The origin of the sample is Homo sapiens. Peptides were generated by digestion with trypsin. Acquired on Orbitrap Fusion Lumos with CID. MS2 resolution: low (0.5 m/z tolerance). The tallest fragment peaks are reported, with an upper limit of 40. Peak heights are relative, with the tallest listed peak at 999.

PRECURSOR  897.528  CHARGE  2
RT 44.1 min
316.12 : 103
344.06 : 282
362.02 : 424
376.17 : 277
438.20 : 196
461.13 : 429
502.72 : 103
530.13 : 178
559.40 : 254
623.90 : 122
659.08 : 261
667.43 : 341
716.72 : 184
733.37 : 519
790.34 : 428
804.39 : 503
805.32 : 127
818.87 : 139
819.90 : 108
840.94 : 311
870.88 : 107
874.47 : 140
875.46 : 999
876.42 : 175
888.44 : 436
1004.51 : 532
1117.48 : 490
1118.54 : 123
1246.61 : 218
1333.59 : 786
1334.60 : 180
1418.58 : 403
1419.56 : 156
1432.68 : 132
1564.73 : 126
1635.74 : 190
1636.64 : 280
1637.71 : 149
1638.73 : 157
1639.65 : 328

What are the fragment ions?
{"y1": 376.17, "y2": 733.37, "y3": 804.39, "y4": 875.46, "y5": 1004.51, "y6": 1117.48, "y6^2+": 559.40, "y7": 1246.61, "y7^2+": 623.90, "y8": 1333.59, "y8^2+": 667.43, "y9": 1432.68, "y9^2+": 716.72, "y11^2+": 840.94, "b3": 362.02, "b4": 461.13, "b11": 1418.58, "b3-H2O": 344.06, "b5-H2O": 530.13, "b6-H2O": 659.08, "b7 or y10^2+": 790.34, "precursor-H2O^2+": 888.44, "y3 isotope": 805.32, "y4 isotope": 876.42, "y6 isotope": 1118.54, "y8 isotope": 1334.60, "b11 isotope": 1419.56}

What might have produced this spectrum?
1. (+42.01)-ATFVSELEAAK(+229.16)K(+229.16), confident

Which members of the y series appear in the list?
y1, y2, y3, y4, y5, y6, y7, y8, y9 and y11.

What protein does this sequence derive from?
Transcriptional adapter 1 (TADA1, Q96BN2), residues 2 to 13.

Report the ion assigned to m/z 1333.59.
m/z 1333.59, ion y8, the last 8 residues (SELEAAKK), charge 1+.

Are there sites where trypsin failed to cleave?
After K11; 1 in total.